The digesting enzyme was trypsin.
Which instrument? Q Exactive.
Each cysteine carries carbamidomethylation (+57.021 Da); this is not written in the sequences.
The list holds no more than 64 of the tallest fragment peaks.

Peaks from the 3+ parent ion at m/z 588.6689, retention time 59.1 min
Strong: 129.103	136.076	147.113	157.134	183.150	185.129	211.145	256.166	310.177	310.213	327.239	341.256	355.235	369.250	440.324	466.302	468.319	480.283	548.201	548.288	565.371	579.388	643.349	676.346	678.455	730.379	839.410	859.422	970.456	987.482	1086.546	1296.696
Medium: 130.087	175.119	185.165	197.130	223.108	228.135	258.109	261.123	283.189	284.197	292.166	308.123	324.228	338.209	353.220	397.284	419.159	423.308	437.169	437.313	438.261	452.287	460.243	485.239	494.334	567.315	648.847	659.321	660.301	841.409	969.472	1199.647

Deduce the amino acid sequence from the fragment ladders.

A neutral mass of 1762.985 Da follows from the precursor at m/z 588.6689 with charge 3+.

The y series is read from the C-terminus and starts from water plus a proton (19.018):
y1 147.113: +128.095 = K
y2 310.177: +163.064 = Y
y4 480.283: +170.106 = maybe A + V, or G + L/I; order not shown
y5 643.349: +163.066 = Y
y6 730.379: +87.030 = S
y7 859.422: +129.043 = E
y8 987.482: +128.060 = Q
y9 1086.546: +99.064 = V
y11 1296.696: +210.150 = maybe L/I + P; order not shown
Whole peptide (MH+) minus the last y ion: 467.30 = a gap of unknown composition

b series (read from the N-terminus; start 1.007, a proton):
b2 185.129: +184.122 = maybe A + L/I; order not shown
b3 256.166: +71.037 = A
b4 369.250: +113.084 = L/I
b5 468.319: +99.069 = V
b6 565.371: +97.052 = P
b7 678.455: +113.084 = L/I

That gives {184.122}ALVPLVQESY{170.106}YK; these steps do not settle the rest. I and L are not distinguished.

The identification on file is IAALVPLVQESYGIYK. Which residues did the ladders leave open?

IA accounts for the 184.122 gap (calc. 184.121).
GI accounts for the 170.106 gap (calc. 170.106).
Calculated mass 1762.987 Da; observed 1762.985 Da.

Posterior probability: 0.99
Fragment annotation:
* 129.10 = y1-H2O
* 130.09 = y1-NH3
* 136.08 = imm(Y)
* 147.11 = y1
* 157.13 = a2
* 183.15 = PL-CO internal
* 185.13 = b2
* 197.13 = VP internal
* 211.15 = PL internal
* 228.14 = VQ internal
* 256.17 = b3
* 258.11 = QE internal
* 284.20 = ALV internal
* 292.17 = y2-H2O
* 308.12 = SYG internal
* 310.18 = y2
* 310.21 = LVP internal
* 341.26 = a4
* 355.24 = AALV internal
* 369.25 = b4
* 437.17 = ESYG internal
* 440.32 = a5
* 468.32 = b5
* 480.28 = y4
* 485.24 = y8-H2O^2
* 565.37 = b6
* 567.32 = PLVQE internal
* 643.35 = y5
* 648.85 = y11^2
* 678.46 = b7
* 730.38 = y6
* 841.41 = y7-H2O
* 859.42 = y7
* 969.47 = y8-H2O
* 970.46 = y8-NH3
* 987.48 = y8
* 1086.55 = y9
* 1296.70 = y11